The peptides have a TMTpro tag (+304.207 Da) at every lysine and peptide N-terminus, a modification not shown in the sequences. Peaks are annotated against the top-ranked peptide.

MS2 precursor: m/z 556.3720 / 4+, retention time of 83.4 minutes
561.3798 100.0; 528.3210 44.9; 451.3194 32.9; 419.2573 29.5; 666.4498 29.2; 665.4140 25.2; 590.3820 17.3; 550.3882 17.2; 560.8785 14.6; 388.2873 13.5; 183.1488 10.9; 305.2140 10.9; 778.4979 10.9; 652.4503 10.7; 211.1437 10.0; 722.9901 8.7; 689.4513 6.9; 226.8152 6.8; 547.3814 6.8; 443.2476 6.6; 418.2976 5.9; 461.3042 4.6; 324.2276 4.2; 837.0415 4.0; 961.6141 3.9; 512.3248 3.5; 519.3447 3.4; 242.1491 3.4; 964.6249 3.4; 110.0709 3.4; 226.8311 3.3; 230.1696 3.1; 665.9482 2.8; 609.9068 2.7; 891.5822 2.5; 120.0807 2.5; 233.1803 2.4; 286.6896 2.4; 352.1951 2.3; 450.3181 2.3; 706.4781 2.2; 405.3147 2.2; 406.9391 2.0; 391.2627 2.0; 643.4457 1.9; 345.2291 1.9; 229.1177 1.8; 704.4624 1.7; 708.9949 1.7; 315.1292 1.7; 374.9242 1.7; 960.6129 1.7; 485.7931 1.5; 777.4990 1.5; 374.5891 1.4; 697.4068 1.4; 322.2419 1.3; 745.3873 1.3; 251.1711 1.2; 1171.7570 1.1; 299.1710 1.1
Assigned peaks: {"451.3194": "y1 +K", "550.3882": "y2 +V", "665.4140": "y3 +D", "778.4979": "y4 +I", "891.5822": "y5 +I", "418.2976": "b1 +L", "519.3447": "b2 +T", "590.3820": "b3 +A", "689.4513": "b4 +V", "561.3798": "b5^2+ +K", "609.9068": "b6^2+ +P", "666.4498": "b7^2+ +I", "722.9901": "b8^2+ +I", "837.0415": "b10^2+ +ID", "183.1488": "PI-28 internal", "211.1437": "PI internal", "229.1177": "ID internal", "324.2276": "PII internal", "643.4457": "KPI internal", "704.4624": "TAVK internal", "305.2140": "tag ion"}
Candidate: LTAVKPIIIDVK
Reliability: 99%
Modifications: only the fixed ones; Elemental formula: C86[13C]21H187N17[15N]6O25; Precursor error: -0.3 ppm; Bonds covered: 11 of 11; Stretches of unproven order: none

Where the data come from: The digest was prepared with trypsin. Measured on Orbitrap Fusion Lumos.